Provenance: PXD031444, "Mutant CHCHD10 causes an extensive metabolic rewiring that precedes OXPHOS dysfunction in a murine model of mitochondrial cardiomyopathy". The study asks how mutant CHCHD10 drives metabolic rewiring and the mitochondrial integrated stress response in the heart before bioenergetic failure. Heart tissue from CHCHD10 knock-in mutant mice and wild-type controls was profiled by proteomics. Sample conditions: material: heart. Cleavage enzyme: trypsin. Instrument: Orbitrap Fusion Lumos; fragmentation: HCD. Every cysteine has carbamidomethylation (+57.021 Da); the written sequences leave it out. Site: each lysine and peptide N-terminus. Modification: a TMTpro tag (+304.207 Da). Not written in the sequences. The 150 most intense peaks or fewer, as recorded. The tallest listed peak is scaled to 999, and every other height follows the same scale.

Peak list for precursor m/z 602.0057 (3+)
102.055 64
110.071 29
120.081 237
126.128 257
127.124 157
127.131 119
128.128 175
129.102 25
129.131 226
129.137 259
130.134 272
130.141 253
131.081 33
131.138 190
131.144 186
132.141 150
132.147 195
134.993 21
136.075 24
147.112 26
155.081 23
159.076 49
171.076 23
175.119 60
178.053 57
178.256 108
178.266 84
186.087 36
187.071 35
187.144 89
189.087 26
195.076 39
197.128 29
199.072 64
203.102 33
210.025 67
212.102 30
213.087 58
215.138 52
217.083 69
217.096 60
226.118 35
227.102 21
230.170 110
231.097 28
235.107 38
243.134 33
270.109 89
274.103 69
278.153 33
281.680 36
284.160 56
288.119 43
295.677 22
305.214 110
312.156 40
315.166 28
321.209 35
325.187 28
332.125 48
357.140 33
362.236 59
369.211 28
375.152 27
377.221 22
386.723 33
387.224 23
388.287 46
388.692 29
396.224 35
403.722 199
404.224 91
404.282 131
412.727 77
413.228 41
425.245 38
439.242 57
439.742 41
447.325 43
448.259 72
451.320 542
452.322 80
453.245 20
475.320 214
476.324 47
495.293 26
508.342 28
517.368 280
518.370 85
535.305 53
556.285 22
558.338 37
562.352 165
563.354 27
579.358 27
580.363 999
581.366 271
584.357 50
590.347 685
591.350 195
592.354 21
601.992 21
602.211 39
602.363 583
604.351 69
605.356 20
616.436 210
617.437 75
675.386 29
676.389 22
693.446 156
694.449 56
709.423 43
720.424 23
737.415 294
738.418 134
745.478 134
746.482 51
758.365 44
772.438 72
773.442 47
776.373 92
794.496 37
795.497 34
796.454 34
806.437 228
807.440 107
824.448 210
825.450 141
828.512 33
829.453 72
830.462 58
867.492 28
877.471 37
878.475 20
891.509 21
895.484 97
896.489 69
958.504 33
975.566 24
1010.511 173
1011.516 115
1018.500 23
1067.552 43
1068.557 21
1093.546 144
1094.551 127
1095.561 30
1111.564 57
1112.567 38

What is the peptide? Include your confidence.
#1 GIDFSADTIEK - 99%

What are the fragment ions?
[(102.06, "E immonium"), (120.08, "F immonium"), (126.13, "tag reporter"), (127.12, "tag reporter"), (127.13, "tag reporter"), (128.13, "tag reporter"), (129.13, "tag reporter"), (129.14, "tag reporter"), (130.13, "tag reporter"), (130.14, "tag reporter"), (131.08, "internal SA-CO"), (131.14, "tag reporter"), (131.14, "tag reporter"), (132.14, "tag reporter"), (132.15, "tag reporter"), (159.08, "internal SA"), (187.07, "internal AD"), (187.14, "internal TI-CO"), (189.09, "internal DT-CO"), (197.13, "internal TI-H2O"), (199.07, "internal DT-H2O"), (215.14, "internal TI"), (217.08, "internal DT"), (217.10, "internal FS-H2O"), (235.11, "internal FS"), (243.13, "internal IE"), (270.11, "internal ADT-H2O"), (274.10, "internal SAD"), (281.68, "y2-H2O²⁺"), (288.12, "internal ADT"), (305.21, "tag ion"), (362.24, "b1"), (375.15, "internal SADT"), (447.33, "a2"), (451.32, "y1"), (452.32, "y1+i"), (475.32, "b2"), (476.32, "b2+i"), (562.35, "a3"), (563.35, "a3+i"), (580.36, "y2"), (581.37, "y2+i"), (590.35, "b3"), (591.35, "b3+i"), (592.35, "b3+2i"), (693.45, "y3"), (694.45, "y3+i"), (709.42, "a4"), (737.42, "b4"), (738.42, "b4+i"), (794.50, "y4"), (795.50, "y4+i"), (796.45, "a5"), (806.44, "b5-H2O"), (807.44, "b5-H2O+i"), (824.45, "b5"), (825.45, "b5+i"), (867.49, "a6"), (877.47, "b6-H2O"), (878.48, "b6-H2O+i"), (891.51, "y5-H2O"), (895.48, "b6"), (896.49, "b6+i"), (1010.51, "b7"), (1011.52, "b7+i"), (1093.55, "b8-H2O"), (1094.55, "b8-H2O+i"), (1095.56, "b8-H2O+2i"), (1111.56, "b8"), (1112.57, "b8+i")]

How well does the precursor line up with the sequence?
The calculated m/z equals 602.0043; accordingly, the error equals +2.3 ppm.

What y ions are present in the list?
y1, y2, y3 and y4.